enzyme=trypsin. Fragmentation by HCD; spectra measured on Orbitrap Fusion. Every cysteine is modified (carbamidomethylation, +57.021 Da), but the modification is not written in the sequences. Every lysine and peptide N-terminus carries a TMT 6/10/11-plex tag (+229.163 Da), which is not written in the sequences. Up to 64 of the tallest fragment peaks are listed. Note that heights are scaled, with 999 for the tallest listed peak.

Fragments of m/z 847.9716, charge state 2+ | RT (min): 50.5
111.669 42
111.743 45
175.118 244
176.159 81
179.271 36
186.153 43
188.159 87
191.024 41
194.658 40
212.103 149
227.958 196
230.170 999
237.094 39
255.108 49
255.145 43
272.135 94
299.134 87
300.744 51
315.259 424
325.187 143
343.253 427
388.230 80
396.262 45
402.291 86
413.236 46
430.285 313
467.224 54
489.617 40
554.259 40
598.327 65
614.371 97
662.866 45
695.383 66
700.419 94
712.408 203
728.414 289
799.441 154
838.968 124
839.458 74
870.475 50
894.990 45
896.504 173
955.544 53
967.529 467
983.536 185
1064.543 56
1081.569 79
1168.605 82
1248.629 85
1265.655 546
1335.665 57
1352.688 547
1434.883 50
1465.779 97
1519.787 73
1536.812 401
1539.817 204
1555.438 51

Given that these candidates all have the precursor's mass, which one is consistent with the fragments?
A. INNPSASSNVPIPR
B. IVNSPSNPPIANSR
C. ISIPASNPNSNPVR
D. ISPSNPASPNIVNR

Answer: D

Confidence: 99%
Peak assignments:
y1 175.118
int NP 212.103
intact tag 230.170
y2-NH3 272.135
int PSN 299.134
a1 315.259
int PNI 325.187
b1 343.253
y3 388.230
a2 402.291
b2 430.285
int PSNPA 467.224
int PSNPAS 554.259
y5-NH3 598.327
b4 614.371
y6-NH3 695.383
a5 700.419
y6 712.408
b5 728.414
y7 799.441
p-H2O++ 838.968
p-NH3++ 839.458
y8 870.475
b7 896.504
a8 955.544
y9 967.529
b8 983.536
y10-NH3 1064.543
y10 1081.569
y11 1168.605
y12-NH3 1248.629
y12 1265.655
y13-NH3 1335.665
y13 1352.688